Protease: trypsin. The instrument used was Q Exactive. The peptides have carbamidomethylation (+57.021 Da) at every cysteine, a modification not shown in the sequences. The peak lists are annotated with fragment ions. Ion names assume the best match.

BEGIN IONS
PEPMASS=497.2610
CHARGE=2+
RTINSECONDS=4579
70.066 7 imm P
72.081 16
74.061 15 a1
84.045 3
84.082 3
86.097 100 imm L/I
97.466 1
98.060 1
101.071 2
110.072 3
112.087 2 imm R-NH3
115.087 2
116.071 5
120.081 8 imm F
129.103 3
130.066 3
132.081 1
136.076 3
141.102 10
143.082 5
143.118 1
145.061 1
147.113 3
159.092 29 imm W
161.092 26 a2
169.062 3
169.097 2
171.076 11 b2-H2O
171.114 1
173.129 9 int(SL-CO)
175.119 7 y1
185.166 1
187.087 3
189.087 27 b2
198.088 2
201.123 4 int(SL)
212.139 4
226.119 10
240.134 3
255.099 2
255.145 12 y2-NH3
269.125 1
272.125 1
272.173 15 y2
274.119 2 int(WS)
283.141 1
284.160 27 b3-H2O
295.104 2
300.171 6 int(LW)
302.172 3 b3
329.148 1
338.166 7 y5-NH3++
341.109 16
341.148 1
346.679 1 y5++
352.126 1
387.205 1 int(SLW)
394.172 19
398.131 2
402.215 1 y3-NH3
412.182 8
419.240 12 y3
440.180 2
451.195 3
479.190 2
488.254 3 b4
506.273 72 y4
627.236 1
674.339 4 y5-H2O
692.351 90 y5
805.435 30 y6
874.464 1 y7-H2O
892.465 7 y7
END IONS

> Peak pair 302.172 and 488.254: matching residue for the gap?
Delta = 186.082; match: tryptophan (W) (residue mass 186.079).

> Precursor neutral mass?
Neutral mass: 992.507 Da; formula: (m/z − 1.00728) × 2.

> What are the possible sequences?
TSLWSFPR
Estimated confidence: 99%

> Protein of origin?
Linear amide C-N hydrolase (F7D13_02870, A0ABX6EG14, Methylocystis rosea), residues 52 to 59; the same sequence is also encoded elsewhere (other genes: 1).

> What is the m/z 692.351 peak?
Ion y5 is the peak at m/z 692.351: the last 5 residues (WSFPR), charge 1+.

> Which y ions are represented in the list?
y1, y2, y3, y4, y5, y6 and y7.